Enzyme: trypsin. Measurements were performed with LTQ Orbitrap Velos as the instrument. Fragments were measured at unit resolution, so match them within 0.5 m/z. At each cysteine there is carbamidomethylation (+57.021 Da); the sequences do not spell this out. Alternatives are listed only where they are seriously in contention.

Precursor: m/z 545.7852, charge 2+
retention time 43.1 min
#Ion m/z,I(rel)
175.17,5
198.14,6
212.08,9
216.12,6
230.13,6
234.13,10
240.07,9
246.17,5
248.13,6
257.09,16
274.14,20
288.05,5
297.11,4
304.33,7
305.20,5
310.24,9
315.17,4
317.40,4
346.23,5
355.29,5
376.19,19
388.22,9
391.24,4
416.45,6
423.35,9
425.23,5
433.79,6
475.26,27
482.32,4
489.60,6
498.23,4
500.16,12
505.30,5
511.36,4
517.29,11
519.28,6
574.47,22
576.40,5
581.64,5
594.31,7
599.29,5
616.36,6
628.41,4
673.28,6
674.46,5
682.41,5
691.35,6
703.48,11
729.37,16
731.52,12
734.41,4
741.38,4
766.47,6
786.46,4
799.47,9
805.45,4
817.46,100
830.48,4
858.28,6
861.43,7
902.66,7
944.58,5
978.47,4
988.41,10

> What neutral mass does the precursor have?
With 1.00728 as the proton mass, (m/z − 1.00728) × 2 = 1089.556 Da.

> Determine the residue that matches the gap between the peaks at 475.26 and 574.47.
The difference is 99.21, which corresponds to valine (V), residue mass 99.07.

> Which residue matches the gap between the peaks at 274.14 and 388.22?
They sit 114.08 apart, and that matches asparagine (N) (residue mass 114.04).

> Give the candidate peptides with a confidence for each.
* LCNEVVAASK | 0.99

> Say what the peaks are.
y8 = 817.46; y5 = 475.26; y6 = 574.47; b2 = 274.14; y4 = 376.19; b4-NH3 = 500.16; b4 = 517.29; y7 = 703.48; y2 = 234.13; b3 = 388.22; y8-H2O = 799.47; b5 = 616.36; y2-H2O = 216.12; b5-NH3 = 599.29; b9 = 944.58; a2 = 246.17; b7 = 786.46

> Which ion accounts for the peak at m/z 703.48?
The ion y7 accounts for m/z 703.48: the last 7 residues (EVVAASK), charge 1+.